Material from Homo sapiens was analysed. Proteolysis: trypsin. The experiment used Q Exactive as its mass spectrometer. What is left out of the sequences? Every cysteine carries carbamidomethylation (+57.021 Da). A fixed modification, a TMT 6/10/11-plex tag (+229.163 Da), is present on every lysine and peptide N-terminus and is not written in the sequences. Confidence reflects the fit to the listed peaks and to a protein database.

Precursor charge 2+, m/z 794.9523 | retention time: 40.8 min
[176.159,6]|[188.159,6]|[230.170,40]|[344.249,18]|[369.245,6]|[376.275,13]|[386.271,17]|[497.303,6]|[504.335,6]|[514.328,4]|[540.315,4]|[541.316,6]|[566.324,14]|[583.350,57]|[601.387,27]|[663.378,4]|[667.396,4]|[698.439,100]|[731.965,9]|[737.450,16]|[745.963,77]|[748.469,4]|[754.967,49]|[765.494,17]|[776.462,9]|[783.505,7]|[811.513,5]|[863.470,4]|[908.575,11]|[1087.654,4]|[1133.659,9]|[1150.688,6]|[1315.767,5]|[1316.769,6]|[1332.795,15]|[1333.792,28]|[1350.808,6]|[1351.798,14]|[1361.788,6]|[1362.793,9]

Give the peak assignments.
376.275 y1 +K; 504.335 y2 +Q; 601.387 y3 +P; 698.439 y4 +P; 908.575 y6 +PL; 386.271 b1 +R; 514.328 b2 +Q; 497.303 b2-NH3; 583.350 b3-H3PO4; 745.963 parent-H3PO4++; 230.170 cleaved tag

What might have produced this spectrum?
RQS(ph)PLPPQK
Posterior probability: 99%

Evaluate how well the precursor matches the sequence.
A theoretical m/z of 794.9525 puts the error at -0.2 ppm.

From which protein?
Protein SET (SET, Q01105), residues 5 to 13.